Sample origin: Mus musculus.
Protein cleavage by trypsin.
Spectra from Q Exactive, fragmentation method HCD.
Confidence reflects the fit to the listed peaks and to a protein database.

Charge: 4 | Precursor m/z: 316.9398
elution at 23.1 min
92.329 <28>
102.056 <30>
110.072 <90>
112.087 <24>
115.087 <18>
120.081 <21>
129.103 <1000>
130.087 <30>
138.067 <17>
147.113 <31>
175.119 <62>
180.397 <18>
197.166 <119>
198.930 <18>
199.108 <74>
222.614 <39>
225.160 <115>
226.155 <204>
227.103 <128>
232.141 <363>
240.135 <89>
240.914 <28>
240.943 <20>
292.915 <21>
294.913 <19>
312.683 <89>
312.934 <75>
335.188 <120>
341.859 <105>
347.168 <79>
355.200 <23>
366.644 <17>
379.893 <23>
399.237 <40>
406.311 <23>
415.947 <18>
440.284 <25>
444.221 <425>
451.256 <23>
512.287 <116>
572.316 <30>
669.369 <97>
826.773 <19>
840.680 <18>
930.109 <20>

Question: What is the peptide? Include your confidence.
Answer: KLPEKPKPN[+0.9840]GR
Est. probability: 0.99
Could also be: none

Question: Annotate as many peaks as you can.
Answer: 175.119 -> y1 | 232.141 -> y2 | 347.168 -> y3 | 444.221 -> y4 | 222.614 -> y4 2+ | 572.316 -> y5 | 669.369 -> y6 | 335.188 -> y6 2+ | 399.237 -> y7 2+ | 512.287 -> y9 2+ | 341.859 -> y9 3+ | 225.160 -> b2-NH3 | 451.256 -> b4-NH3 | 312.683 -> precursor-NH3 4+ | 199.108 -> int(PE-CO) | 226.155 -> int(KP) | 227.103 -> int(PE) | 355.200 -> int(PEK) | 102.056 -> immonium E | 112.087 -> immonium R-NH3 | 312.934 -> precursor-NH3 4+ 13C

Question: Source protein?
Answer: Protein LYRIC (Mtdh, Q80WJ7), residues 120 to 130.

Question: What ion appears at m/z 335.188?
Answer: It is y6 2+ at m/z 335.188: the last 6 residues (PKPNGR), charge 2+.

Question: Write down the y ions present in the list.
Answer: y1, y2, y3, y4, y5, y6, y7 and y9.